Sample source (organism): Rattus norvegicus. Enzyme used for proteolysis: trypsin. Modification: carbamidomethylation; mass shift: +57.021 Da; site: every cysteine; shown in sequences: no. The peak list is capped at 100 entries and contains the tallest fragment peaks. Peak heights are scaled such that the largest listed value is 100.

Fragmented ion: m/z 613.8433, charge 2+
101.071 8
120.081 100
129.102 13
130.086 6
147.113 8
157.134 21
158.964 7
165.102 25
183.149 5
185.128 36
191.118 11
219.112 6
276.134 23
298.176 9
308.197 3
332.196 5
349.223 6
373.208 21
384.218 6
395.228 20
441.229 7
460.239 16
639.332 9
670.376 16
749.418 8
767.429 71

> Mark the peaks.
147.113	y1 +K
373.208	y3 +PE
460.239	y4 +S
670.376	y6 +PL
767.429	y7 +P
384.218	y7²⁺
185.128	b2 +IA
332.196	b3 +F
129.102	y1-H2O
130.086	y1-NH3
749.418	y7-H2O
157.134	a2
191.118	int(AF-CO)
219.112	int(AF)
276.134	int(FQ)
298.176	int(PLS)
308.197	int(PPL)
395.228	int(PPLS)
101.071	imm(Q)
120.081	imm(F)

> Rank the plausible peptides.
IAFQPPLSPEK
Certainty: 99%

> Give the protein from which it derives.
Amine oxidase (Lao1, A6JZK6), residues 325 to 335; the same sequence is also encoded elsewhere (other genes: 1).

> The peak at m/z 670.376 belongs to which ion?
m/z 670.376 is due to y6, that is, the last 6 residues (PLSPEK), charge 1+.